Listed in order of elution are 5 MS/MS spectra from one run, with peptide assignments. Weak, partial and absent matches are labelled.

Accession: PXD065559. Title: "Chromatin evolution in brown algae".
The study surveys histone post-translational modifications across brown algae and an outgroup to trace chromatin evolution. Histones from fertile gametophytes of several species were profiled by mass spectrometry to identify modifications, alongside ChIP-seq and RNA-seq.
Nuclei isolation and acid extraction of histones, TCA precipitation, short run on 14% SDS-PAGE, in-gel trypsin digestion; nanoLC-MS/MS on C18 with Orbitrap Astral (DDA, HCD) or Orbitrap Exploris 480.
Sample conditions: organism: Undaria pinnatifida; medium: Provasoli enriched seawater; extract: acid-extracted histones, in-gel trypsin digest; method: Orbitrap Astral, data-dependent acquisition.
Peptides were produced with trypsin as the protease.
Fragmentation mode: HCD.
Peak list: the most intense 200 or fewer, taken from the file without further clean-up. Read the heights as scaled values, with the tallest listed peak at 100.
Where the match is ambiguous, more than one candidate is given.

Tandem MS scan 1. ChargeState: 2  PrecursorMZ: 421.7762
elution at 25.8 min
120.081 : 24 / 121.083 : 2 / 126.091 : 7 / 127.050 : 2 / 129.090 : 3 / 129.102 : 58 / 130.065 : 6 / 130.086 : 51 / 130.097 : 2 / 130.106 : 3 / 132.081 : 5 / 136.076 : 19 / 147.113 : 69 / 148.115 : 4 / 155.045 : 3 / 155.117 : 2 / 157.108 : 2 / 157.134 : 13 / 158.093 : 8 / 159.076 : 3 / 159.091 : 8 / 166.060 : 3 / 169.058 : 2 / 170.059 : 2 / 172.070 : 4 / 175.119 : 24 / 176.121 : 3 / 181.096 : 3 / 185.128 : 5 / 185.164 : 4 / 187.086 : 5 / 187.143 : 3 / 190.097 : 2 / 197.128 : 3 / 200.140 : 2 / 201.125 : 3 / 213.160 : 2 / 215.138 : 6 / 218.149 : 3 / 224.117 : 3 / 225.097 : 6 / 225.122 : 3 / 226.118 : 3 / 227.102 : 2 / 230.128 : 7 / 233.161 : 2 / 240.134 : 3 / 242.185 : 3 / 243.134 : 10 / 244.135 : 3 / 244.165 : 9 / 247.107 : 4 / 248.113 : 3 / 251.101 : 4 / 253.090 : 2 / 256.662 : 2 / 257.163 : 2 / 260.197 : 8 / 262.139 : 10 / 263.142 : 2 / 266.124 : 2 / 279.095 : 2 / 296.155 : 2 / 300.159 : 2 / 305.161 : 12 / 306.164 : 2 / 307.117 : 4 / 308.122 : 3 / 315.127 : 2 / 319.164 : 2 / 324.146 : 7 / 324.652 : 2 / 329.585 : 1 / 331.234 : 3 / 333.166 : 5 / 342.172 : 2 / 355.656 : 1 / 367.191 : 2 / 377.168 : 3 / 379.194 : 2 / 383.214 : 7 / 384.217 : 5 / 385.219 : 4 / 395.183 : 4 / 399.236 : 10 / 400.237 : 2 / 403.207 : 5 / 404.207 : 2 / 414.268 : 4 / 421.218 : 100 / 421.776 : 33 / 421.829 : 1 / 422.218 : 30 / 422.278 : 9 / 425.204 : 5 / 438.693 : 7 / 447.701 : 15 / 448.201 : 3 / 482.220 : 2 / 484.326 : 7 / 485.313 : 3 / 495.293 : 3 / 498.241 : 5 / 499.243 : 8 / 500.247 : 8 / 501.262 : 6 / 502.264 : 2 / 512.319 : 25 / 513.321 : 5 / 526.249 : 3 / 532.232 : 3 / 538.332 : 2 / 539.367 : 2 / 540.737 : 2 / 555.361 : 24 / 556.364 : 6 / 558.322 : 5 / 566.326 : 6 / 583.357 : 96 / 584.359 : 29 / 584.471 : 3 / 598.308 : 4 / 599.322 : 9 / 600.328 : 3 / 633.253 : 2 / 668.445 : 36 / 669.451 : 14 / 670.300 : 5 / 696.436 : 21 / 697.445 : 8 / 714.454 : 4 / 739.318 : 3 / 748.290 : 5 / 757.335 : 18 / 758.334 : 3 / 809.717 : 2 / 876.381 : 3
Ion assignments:
y(1) 147.113
y(2) 260.197
y(3) 331.234
b(3) 399.236
b(4) 512.319
b(4)++ 256.662
b(5) 583.357
b(6) 696.436
y(1)-H2O 129.102
y(1)-NH3 130.086
y(2)-H2O 242.185
b(4)-NH3 495.293
b(5)-NH3 566.326
a(4) 484.326
a(5) 555.361
a(6) 668.445
precursor++ 421.776
y(1) isotope 148.115
b(3) isotope 400.237
precursor++ isotope 422.278
b(4) isotope 513.321
a(5) isotope 556.364
b(5) isotope 584.359
a(6) isotope 669.451
b(6) isotope 697.445
Leading candidate: REIIAIK
Chance of being right: 25%
Could also be: anything else, probability 75%
Neutral mass: 841.538 Da

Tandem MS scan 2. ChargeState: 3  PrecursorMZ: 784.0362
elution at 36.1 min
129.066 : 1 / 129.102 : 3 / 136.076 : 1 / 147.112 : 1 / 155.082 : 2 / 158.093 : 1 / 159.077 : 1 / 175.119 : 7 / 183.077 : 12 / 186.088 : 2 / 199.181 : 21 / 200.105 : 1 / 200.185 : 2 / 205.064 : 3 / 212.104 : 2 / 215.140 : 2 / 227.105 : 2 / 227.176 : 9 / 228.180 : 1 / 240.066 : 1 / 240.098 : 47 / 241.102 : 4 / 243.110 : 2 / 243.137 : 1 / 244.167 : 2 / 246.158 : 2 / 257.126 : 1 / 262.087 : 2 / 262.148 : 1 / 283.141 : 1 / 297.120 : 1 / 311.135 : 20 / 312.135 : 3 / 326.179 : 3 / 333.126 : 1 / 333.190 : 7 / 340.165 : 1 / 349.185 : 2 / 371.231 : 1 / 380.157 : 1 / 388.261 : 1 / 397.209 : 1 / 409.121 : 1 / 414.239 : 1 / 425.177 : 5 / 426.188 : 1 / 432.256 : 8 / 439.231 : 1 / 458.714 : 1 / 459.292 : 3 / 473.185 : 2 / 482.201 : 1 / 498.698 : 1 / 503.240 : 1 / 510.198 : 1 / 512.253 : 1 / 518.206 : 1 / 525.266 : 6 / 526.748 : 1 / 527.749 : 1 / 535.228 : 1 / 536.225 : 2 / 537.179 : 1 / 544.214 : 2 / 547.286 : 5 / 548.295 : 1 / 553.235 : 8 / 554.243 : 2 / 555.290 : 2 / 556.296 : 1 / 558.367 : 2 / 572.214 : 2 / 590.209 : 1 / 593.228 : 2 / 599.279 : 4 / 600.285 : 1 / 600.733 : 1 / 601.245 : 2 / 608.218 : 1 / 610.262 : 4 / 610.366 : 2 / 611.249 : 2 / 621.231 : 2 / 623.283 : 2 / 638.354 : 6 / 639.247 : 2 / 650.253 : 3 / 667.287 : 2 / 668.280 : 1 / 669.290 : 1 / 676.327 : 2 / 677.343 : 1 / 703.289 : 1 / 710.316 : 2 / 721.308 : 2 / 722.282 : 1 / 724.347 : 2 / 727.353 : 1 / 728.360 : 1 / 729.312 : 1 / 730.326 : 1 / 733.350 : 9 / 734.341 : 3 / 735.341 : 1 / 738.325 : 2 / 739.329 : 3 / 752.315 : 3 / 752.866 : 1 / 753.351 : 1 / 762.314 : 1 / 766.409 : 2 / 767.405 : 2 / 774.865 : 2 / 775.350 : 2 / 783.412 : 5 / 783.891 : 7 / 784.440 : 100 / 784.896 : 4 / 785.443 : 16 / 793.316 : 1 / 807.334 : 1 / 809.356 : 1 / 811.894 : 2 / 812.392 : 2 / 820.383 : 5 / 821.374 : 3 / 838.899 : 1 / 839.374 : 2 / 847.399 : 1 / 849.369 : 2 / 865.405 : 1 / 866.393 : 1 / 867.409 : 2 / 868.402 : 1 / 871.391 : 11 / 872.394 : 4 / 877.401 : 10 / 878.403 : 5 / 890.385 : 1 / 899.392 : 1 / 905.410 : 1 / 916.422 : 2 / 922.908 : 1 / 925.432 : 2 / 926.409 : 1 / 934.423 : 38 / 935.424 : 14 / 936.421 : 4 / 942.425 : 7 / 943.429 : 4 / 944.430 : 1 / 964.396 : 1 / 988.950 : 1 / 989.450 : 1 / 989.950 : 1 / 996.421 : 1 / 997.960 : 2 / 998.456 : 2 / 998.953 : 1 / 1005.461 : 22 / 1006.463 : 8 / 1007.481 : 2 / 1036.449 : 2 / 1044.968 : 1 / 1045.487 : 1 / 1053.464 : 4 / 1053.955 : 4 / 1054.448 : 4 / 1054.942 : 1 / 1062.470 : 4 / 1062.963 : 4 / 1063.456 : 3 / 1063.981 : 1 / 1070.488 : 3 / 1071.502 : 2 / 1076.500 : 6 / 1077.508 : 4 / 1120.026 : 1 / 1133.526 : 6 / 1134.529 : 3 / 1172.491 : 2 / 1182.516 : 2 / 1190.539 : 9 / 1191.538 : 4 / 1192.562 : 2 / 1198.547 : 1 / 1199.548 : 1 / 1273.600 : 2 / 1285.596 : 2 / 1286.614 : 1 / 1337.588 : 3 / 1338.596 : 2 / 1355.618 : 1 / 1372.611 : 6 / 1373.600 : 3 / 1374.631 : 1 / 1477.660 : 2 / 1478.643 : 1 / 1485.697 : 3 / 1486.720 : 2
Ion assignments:
y(1) 175.119
y(2) 262.148
y(3) 349.185
y(4) 512.253
y(5) 599.279
y(8) 871.391
y(9) 942.425
y(10) 1070.488
y(11) 1198.547
y(12) 1285.596
y(13) 1372.611
y(14) 1485.697
y(16)++ 847.399
y(20)++ 1062.470
b(2) 227.176
b(8) 865.405
b(20)++ 1044.968
y(1)-NH3 158.093
y(6)-NH3 710.316
y(10)-NH3 1053.464
y(10)-H2O++ 526.748
y(14)-H2O++ 734.341
y(19)-H2O++ 988.950
b(15)-H2O++ 774.865
b(17)-H2O++ 867.409
a(2) 199.181
immonium Y 136.076
a(2) isotope 200.185
b(2) isotope 228.180
y(5) isotope 600.285
y(8) isotope 872.394
y(9) isotope 943.429
y(9) 2nd isotope 944.430
y(19)-H2O++ isotope 989.450
y(19)-H2O++ 2nd isotope 989.950
y(20)++ isotope 1062.963
y(20)++ 2nd isotope 1063.456
y(11) isotope 1199.548
Leading candidate: LLEGEDAHLSSQQASGQSYSSR
Chance of being right: 99%
Could also be: nothing close
Mass error: +1.5 ppm
Neutral mass: 2349.087 Da

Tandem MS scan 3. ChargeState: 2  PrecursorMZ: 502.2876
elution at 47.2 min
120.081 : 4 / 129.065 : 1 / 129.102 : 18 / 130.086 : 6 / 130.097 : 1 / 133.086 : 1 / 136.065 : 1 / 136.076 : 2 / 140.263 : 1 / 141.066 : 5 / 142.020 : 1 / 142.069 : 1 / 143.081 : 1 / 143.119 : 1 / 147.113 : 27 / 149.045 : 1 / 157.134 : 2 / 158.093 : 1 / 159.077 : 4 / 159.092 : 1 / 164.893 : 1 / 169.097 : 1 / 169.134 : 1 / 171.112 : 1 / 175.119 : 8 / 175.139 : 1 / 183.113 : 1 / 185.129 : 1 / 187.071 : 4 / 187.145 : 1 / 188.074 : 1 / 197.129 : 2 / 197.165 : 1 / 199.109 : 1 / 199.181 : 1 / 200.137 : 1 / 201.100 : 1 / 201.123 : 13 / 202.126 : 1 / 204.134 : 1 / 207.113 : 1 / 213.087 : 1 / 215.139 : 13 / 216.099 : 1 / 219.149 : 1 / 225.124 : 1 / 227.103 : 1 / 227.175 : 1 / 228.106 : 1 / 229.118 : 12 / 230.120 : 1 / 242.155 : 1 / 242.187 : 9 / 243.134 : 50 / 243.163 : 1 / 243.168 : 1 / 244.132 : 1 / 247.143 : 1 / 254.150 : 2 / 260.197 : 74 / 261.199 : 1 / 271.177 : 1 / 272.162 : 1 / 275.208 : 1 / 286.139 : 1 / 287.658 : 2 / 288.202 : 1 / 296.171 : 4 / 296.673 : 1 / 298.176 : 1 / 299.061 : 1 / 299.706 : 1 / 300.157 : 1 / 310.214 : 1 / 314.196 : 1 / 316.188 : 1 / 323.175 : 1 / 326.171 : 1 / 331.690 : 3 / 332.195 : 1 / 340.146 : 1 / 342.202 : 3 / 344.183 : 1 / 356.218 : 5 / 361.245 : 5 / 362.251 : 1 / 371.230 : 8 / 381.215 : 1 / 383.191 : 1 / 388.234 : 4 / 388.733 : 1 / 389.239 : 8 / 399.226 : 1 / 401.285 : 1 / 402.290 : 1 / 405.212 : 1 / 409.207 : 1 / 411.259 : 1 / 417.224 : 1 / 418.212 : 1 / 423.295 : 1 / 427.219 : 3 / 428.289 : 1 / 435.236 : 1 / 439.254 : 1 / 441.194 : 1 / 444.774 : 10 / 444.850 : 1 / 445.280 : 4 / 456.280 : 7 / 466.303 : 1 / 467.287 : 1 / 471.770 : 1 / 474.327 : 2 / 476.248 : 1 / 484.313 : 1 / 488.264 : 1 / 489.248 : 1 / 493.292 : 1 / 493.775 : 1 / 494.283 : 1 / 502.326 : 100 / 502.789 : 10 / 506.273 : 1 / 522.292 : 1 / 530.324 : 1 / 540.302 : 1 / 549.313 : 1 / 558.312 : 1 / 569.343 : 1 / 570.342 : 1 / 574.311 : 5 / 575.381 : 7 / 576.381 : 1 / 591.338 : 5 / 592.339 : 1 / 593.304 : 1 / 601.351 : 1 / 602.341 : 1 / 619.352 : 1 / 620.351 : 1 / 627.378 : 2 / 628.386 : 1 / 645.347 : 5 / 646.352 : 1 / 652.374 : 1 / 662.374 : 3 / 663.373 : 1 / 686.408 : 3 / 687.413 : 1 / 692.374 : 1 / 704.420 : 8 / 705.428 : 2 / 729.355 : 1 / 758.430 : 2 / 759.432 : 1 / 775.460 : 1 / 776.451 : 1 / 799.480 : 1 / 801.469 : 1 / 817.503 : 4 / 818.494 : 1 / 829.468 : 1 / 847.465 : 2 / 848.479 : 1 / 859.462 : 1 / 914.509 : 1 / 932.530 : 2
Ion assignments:
y(1) 147.113
y(2) 260.197
y(3) 361.245
y(4) 474.327
y(5) 575.381
y(6) 704.420
y(7) 817.503
y(8) 932.530
b(2) 187.071
b(3) 300.157
y(1)-H2O 129.102
y(1)-NH3 130.086
y(2)-H2O 242.187
y(2)-NH3 243.168
y(6)-H2O 686.408
a(2) 159.077
a(3) 272.162
precursor-NH3++ 493.775
internal TIT-H2O 298.176
internal TIT 316.188
internal LET-H2O 326.171
internal LET 344.183
b(2) isotope 188.074
y(2) isotope 261.199
y(3) isotope 362.251
y(5) isotope 576.381
y(6)-H2O isotope 687.413
y(6) isotope 705.428
Leading candidate: ADLETITIK
Chance of being right: 99%
Could also be: nothing close
Mass error: +0.9 ppm
Neutral mass: 1002.561 Da

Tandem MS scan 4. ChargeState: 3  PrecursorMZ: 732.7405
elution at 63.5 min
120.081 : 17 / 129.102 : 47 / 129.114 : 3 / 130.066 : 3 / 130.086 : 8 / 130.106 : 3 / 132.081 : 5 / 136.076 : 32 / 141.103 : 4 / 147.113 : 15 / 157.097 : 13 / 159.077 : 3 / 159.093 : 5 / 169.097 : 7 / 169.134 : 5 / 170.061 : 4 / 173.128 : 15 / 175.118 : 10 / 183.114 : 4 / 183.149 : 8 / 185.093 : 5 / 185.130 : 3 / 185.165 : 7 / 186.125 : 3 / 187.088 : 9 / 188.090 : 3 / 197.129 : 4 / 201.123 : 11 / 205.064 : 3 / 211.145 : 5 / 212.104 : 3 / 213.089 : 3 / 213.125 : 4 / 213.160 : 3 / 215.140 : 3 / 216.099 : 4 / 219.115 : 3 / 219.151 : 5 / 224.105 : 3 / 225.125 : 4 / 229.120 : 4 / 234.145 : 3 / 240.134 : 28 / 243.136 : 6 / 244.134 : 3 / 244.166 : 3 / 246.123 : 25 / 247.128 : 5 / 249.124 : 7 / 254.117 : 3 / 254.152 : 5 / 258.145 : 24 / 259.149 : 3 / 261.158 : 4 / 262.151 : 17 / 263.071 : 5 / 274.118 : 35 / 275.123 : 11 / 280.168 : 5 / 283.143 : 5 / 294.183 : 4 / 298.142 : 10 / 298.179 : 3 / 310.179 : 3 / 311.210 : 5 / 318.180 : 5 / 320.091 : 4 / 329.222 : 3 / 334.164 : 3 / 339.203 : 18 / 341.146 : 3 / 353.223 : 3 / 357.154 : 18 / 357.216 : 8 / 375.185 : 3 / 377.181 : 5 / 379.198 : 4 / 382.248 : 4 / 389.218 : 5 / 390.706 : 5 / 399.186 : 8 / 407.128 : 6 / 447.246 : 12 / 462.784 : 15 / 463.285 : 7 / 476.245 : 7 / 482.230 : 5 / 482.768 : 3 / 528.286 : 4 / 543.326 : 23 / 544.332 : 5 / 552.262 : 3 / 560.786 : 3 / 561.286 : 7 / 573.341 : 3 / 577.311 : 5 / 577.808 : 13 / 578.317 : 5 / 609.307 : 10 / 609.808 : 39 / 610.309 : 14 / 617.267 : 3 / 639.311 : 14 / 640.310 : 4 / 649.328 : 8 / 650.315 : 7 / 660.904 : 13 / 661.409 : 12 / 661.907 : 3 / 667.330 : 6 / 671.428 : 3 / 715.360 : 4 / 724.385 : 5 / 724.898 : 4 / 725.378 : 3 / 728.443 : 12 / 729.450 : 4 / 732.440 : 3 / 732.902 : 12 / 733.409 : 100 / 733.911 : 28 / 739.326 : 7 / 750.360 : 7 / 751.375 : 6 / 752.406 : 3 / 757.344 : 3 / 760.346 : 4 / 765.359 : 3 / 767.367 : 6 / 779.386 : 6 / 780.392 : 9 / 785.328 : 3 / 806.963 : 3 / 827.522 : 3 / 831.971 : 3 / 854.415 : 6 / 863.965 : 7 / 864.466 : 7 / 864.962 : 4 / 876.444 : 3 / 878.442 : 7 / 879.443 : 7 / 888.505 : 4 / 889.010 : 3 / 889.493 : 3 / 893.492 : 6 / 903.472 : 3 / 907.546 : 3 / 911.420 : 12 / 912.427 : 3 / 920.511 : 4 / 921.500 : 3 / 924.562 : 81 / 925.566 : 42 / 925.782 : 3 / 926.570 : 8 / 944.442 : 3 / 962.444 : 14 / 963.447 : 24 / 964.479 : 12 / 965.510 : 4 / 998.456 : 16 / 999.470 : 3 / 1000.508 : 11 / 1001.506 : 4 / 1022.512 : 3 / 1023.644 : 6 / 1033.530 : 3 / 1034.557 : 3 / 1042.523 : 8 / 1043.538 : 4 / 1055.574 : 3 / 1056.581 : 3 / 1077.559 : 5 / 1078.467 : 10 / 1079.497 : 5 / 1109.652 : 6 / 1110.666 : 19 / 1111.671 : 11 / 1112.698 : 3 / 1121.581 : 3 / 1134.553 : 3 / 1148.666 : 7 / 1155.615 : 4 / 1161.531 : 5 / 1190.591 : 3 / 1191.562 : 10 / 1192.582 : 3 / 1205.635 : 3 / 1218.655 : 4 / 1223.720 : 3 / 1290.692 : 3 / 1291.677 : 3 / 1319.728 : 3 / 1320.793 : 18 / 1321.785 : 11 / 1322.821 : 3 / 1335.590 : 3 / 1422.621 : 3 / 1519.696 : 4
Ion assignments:
y(1) 175.118
y(5) 543.326
y(6) 671.428
y(7) 728.443
y(9) 924.562
y(9)++ 462.784
y(10) 1023.644
y(11) 1110.666
y(13) 1320.793
y(13)++ 660.904
y(17)++ 863.965
y(18)++ 920.511
b(2) 157.097
b(3) 258.145
b(4) 357.216
y(9)-NH3 907.546
y(18)-CH4SO++ 888.505
b(3)-H2O 240.134
b(4)-H2O 339.203
b(8)-CH4SO 725.378
a(2) 129.102
internal PVG 254.152
internal SPI-H2O 280.168
internal SPI 298.179
internal DM(ox)G 320.091
immonium R 129.114
b(3) isotope 259.149
y(9)++ isotope 463.285
y(5) isotope 544.332
y(13)++ isotope 661.409
y(13)++ 2nd isotope 661.907
y(7) isotope 729.450
y(17)++ isotope 864.466
y(17)++ 2nd isotope 864.962
y(18)-CH4SO++ isotope 889.010
y(9) isotope 925.566
y(9) 2nd isotope 926.570
y(11) isotope 1111.671
y(13) isotope 1321.785
Leading candidate: GVTVIDM(ox)GSPISVPVGKPTLGR
Chance of being right: 99%
Could also be: nothing close
Mass error: +0.6 ppm
Neutral mass: 2195.200 Da

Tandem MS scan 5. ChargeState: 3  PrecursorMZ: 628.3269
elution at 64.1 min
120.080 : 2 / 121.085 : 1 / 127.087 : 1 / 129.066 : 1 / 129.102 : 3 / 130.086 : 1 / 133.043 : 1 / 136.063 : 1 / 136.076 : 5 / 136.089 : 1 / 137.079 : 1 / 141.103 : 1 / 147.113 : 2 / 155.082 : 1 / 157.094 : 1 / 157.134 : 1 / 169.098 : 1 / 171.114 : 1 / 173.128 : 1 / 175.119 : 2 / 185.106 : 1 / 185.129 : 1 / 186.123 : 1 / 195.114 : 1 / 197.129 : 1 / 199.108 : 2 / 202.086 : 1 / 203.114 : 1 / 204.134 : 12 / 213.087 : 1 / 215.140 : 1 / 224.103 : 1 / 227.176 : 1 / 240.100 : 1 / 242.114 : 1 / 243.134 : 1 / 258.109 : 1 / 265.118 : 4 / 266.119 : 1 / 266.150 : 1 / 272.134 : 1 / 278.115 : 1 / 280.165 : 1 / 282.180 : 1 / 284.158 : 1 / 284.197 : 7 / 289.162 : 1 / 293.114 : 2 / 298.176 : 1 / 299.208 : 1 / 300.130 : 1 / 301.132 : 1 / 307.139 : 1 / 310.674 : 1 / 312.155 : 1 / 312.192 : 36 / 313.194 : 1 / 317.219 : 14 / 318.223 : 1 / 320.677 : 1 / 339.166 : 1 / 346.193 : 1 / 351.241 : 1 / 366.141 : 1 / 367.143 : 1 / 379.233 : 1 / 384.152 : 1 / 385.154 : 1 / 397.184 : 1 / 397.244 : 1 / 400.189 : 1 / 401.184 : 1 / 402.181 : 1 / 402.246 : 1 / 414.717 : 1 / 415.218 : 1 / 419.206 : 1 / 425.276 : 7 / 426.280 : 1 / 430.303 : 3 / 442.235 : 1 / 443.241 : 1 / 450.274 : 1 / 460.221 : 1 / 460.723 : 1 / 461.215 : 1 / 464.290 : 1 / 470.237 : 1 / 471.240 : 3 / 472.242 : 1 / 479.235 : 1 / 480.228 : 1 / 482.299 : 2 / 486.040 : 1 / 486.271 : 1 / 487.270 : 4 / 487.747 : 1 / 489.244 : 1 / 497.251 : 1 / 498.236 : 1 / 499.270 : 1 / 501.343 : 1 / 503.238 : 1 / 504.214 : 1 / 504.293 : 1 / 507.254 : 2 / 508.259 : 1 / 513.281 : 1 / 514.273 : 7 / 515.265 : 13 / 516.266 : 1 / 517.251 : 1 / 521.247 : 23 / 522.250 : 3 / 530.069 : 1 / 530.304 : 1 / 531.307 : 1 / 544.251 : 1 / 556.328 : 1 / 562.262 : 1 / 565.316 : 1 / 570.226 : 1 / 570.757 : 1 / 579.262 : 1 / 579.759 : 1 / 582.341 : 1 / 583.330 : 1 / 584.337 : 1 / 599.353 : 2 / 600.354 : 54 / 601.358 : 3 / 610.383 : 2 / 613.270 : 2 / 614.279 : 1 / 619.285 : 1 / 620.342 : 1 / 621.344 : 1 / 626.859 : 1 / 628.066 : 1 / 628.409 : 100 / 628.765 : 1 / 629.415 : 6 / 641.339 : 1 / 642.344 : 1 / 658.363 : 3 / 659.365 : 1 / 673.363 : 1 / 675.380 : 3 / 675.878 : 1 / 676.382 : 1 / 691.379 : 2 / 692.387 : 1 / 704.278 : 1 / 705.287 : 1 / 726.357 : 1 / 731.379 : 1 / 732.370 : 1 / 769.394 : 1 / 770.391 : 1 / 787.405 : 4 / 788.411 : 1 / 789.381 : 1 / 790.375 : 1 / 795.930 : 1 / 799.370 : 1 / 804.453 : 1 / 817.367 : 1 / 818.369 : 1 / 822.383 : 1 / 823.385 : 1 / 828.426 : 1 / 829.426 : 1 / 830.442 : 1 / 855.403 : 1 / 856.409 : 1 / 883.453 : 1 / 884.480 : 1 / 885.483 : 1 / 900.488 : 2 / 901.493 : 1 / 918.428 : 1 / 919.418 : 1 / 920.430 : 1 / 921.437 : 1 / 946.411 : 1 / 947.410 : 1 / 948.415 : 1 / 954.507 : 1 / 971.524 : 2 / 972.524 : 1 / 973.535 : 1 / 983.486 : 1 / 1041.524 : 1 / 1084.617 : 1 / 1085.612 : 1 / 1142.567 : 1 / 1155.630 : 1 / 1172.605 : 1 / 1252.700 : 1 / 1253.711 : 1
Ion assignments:
y(1) 175.119
y(2) 289.162
y(3) 402.246
y(4) 530.304
y(5) 658.363
y(6) 787.405
y(7) 900.488
y(8) 971.524
y(8)++ 486.271
y(9) 1084.617
y(11) 1252.700
y(12)++ 675.380
y(15)++ 795.930
b(2) 293.114
b(8) 799.370
b(10) 983.486
y(2)-NH3 272.134
y(4)-NH3 513.281
y(5)-NH3 641.339
y(6)-H2O 769.394
y(7)-NH3++ 442.235
y(8)-NH3 954.507
a(2) 265.118
immonium Y 136.076
immonium Y isotope 137.079
a(2) isotope 266.119
y(4) isotope 531.307
y(5)-NH3 isotope 642.344
y(5) isotope 659.365
y(12)++ isotope 675.878
y(12)++ 2nd isotope 676.382
y(6)-H2O isotope 770.391
y(6) isotope 788.411
y(7) isotope 901.493
y(8) isotope 972.524
y(8) 2nd isotope 973.535
y(9) isotope 1085.612
y(11) isotope 1253.711
Leading candidate: YEPGSPPALALEQQINR
Chance of being right: 90%
Could also be: nothing close
Mass error: +0.2 ppm
Neutral mass: 1881.959 Da